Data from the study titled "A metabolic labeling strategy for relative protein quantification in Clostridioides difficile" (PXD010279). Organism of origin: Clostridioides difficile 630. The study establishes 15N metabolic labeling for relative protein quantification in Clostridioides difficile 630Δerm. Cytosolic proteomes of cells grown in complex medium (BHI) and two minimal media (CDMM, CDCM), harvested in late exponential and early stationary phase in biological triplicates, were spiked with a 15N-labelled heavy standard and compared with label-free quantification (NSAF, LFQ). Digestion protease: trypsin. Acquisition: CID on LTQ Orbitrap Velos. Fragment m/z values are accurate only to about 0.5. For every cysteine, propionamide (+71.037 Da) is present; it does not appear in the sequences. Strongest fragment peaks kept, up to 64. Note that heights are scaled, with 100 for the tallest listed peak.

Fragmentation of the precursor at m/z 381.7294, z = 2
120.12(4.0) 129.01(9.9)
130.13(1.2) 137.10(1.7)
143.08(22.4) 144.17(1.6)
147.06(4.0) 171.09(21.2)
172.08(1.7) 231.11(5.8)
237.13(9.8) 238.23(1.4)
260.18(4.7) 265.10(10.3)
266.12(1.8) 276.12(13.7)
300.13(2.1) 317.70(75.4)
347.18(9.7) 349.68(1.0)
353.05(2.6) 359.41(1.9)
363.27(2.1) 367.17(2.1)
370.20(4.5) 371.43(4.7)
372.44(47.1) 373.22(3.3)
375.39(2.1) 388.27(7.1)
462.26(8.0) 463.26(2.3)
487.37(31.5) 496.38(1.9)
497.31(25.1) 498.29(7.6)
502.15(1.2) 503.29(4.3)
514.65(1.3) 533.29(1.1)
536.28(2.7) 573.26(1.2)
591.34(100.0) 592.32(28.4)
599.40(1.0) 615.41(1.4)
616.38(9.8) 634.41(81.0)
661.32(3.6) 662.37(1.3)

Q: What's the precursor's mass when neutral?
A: 761.444 Da, where the mass equals 2 times (m/z − 1.00728).

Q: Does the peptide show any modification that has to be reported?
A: No, none to report.

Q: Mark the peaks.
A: 147.06 y1 +K; 260.18 y2 +I; 388.27 y3 +Q; 487.37 y4 +V; 634.41 y5 +F; 317.70 y5++; 129.01 b2 +GA; 276.12 b3 +F; 503.29 b5 +VQ; 616.38 b6 +I; 370.20 y3-H2O; 347.18 a4; 372.44 precursor-H2O++; 120.12 Imm-F

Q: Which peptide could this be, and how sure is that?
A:
1. GAFVQIK [0.99]